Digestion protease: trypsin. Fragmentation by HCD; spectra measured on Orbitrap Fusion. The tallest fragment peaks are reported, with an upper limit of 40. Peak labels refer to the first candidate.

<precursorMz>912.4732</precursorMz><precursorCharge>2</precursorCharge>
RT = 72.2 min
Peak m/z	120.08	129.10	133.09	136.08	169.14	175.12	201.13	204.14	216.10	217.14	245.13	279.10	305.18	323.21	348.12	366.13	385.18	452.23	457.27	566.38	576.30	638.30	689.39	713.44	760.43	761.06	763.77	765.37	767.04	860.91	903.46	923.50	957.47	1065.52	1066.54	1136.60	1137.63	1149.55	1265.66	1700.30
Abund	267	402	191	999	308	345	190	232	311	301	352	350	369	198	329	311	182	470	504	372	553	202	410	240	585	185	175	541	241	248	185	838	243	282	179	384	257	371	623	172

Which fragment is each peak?
204.14 y2, 305.18 y3, 576.30 y6, 689.39 y7, 760.43 y8, 923.50 y9, 1136.60 y11, 1265.66 y12, 245.13 b2, 129.10 y1-H2O, 217.14 a2, 903.46 prec-H2O++, 201.13 internal VT, 216.10 internal TN, 136.08 Y immonium

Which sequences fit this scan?
  LMTNVENVYAIGDVTGK [secure, 99%]

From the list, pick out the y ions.
y2, y3, y6, y7, y8, y9, y11 and y12.

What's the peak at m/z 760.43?
The peak at m/z 760.43 belongs to y8, i.e. the last 8 residues (AIGDVTGK), charge 1+.

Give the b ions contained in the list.
b2.

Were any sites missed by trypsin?
No.